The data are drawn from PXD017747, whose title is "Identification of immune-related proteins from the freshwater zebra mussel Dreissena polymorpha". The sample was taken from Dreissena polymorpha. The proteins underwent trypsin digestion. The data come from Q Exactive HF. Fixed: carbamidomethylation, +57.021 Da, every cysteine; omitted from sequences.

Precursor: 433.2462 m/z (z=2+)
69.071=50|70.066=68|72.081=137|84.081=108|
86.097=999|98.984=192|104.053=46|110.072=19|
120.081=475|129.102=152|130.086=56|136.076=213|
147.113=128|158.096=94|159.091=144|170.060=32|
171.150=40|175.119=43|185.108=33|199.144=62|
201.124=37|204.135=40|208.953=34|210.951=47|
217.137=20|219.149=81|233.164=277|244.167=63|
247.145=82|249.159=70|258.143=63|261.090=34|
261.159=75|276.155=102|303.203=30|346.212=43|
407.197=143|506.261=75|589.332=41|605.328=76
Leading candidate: IFVVMEK
Chance of being right: 0.99
Modifications: none
Molecular formula: C41H68N8O10S
Monoisotopic mass: 864.4779 Da
Backbone bonds with an ion: 5 of 6
Source protein: protein kinase C (DPMN_096446, A0A9D4L9S1)
Location: 550-556
Taxon: Dreissena polymorpha
Observed mass: 864.478 Da
Residues the ladder does not order: I1-F2
Peak identities:
  72.081 immonium V
  84.081 immonium K-NH3
  86.097 immonium L/I
  104.053 immonium M
  120.081 immonium F
  129.102 y1-H2O+
  130.086 y1-NH3+
  147.113 y1+
  171.150 internal VV-CO
  199.144 internal VV
  219.149 internal FV-CO
  233.164 a2+
  247.145 internal FV
  258.143 y2-H2O+
  261.090 internal ME
  261.159 b2+
  276.155 y2+
  346.212 internal FVV
  407.197 y3+
  506.261 y4+
  605.328 y5+